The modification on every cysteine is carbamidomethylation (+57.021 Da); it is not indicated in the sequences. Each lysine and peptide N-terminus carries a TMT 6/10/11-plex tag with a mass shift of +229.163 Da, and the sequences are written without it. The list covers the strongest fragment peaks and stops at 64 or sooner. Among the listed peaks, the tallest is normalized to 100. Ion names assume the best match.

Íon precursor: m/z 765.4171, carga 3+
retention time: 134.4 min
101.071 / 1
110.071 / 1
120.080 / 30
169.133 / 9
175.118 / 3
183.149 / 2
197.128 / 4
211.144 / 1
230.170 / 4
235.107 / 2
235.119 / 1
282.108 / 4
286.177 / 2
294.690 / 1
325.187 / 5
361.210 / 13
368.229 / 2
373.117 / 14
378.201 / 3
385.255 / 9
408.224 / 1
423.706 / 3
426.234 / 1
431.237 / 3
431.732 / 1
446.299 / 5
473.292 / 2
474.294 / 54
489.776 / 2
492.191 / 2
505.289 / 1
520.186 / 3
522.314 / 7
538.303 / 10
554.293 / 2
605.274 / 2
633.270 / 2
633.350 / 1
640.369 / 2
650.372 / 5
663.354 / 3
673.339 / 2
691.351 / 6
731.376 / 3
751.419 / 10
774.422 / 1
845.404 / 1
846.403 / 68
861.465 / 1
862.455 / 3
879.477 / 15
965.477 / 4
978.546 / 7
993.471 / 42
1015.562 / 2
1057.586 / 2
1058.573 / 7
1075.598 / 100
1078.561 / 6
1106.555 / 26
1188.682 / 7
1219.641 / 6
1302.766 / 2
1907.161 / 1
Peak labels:
175.118: y(1)
385.255: y(3)
522.314: y(4)
650.372: y(5)
751.419: y(6)
879.477: y(7)
978.546: y(8)
489.776: y(8)^2
1075.598: y(9)
538.303: y(9)^2
1188.682: y(10)
862.455: y(14)^2
361.210: b(1)
474.294: b(2)
731.376: b(4)
846.403: b(5)
993.471: b(6)
1106.555: b(7)
1219.641: b(8)
368.229: y(3)-17
505.289: y(4)-17
633.350: y(5)-17
861.465: y(7)-18
431.237: y(7)-18^2
431.732: y(7)-17^2
1057.586: y(9)-18
1058.573: y(9)-17
446.299: a(2)
965.477: a(6)
1078.561: a(7)
169.133: PV-28 internal
183.149: IP-28 internal
197.128: PV internal
211.144: IP internal
235.119: HP internal
325.187: PVQ internal
373.117: PCD internal
426.234: PVQT internal
520.186: PCDF internal
554.293: PVQTQ internal
633.270: PCDFL internal
691.351: PVQTQH internal
101.071: immonium Q
110.071: immonium H
120.080: immonium F
230.170: cleaved tag
Sequence: MIPCDFLIPVQTQHPIR (high, 99%)
Elemental formula: C101[13C]4H169N26[15N]O26S2 | Calculated mass: 2293.2278 Da | Explained intensity: 94% | Backbone bonds with an ion: 15 of 16 | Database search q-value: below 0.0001 | Protein match: Glucose-6-phosphate isomerase (GPI, A0ABI7XMM7) | Position in protein: 481-497 | Species: Felis catus | Order not shown by the fragments: P15-I16

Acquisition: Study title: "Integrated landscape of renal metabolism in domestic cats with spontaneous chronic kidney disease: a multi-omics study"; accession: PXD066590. This sample is of Felis catus origin. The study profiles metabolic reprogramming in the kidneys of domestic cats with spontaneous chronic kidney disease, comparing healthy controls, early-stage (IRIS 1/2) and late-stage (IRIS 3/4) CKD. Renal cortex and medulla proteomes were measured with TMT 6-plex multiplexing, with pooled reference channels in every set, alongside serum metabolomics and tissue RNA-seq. Sample conditions: material: kidney cortex. Digestion protease: trypsin. The mass spectrometer used for acquisition was Orbitrap Fusion Lumos.